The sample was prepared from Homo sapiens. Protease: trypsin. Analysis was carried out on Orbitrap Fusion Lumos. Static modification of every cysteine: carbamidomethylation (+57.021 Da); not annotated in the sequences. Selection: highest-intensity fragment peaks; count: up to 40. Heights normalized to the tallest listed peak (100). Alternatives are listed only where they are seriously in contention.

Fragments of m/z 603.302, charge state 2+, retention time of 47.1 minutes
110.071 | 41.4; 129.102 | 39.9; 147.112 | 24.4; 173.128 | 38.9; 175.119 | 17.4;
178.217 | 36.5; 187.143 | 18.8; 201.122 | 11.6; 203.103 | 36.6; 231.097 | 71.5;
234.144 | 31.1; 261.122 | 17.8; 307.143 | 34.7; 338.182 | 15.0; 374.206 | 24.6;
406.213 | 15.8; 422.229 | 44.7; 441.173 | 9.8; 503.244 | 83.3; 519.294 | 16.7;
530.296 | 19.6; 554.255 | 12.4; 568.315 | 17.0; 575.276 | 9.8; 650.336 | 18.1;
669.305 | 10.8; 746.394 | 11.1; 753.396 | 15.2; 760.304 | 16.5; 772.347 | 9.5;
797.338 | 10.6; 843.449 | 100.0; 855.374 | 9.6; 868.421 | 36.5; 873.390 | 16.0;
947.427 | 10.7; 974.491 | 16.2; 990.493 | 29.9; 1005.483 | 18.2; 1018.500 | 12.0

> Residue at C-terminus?
Lysine, written K.

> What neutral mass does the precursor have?
(m/z − 1.00728) × 2 = 1204.589 Da.

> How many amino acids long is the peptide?
It has 10 residues.

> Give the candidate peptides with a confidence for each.
- SIHDFCLVSK [99%]

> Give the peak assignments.
- 503.244: y8²⁺
- 110.071: immonium H
- 129.102: y1-H2O
- 173.128: a2
- 868.421: y7
- 234.144: y2
- 147.112: y1
- 1005.483: y8
- 760.304: b6
- 873.390: b7
- 753.396: y6
- 338.182: b3
- 201.122: b2
- 855.374: b7-H2O